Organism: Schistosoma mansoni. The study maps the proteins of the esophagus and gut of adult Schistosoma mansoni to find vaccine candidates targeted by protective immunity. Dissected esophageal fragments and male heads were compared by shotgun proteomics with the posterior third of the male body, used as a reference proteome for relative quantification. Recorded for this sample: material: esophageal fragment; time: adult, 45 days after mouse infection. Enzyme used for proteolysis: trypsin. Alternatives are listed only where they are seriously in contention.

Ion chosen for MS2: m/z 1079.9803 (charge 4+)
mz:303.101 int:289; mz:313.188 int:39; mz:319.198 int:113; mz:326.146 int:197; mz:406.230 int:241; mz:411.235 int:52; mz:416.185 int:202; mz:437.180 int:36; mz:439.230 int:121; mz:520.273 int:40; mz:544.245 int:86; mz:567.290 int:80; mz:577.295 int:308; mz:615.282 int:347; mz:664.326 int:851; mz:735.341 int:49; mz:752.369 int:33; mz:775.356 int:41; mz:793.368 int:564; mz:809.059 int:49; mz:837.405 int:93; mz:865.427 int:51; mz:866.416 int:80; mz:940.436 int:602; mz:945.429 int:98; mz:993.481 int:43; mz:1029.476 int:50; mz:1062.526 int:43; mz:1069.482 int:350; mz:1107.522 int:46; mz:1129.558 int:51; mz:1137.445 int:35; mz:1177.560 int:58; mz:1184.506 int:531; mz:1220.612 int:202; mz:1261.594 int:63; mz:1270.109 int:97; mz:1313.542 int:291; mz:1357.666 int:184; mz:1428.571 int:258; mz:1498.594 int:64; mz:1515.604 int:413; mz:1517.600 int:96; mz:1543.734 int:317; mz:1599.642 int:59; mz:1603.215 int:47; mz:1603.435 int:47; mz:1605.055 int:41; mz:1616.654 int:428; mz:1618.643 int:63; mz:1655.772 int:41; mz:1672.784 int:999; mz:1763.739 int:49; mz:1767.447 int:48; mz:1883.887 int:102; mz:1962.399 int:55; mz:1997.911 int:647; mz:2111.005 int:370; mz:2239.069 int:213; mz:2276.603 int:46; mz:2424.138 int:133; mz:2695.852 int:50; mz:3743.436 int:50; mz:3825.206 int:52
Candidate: [Acetyl]-MEIQAIHQNLHWEPNNIQNANYTSDEDEFESGNSTAK (99%)
Modifications: acetylation on the N-terminus; Formula: C183H270N52O68S; Error: -1.6 ppm; Share of listed intensity explained: 87%; Species: Schistosoma mansoni
Explained peaks: 1672.784 (b13); 664.326 (y7); 1997.911 (b16); 940.436 (y9); 793.368 (y8); 1184.506 (y11); 1616.654 (y15); 1515.604 (y14); 2111.005 (b17); 1069.482 (y10); 615.282 (b5); 1543.734 (b12); 577.295 (y6); 1313.542 (y12); 303.101 (b2); 1428.571 (y13); 406.230 (y4); 2239.069 (b18); 416.185 (b3); 1220.612 (b10); 326.146 (PNN internal); 1357.666 (b11); 2424.138 (b20); 439.230 (PNNI internal); 319.198 (y3); 1883.887 (b15); 544.245 (b4); 567.290 (PNNIQ internal); 1498.594 (y14-NH3); 1599.642 (y15-NH3); 865.427 (b7); 1107.522 (b9); 993.481 (b8); 775.356 (y8-H2O); 1655.772 (b13-NH3); 520.273 (y5); 313.188 (IQA internal)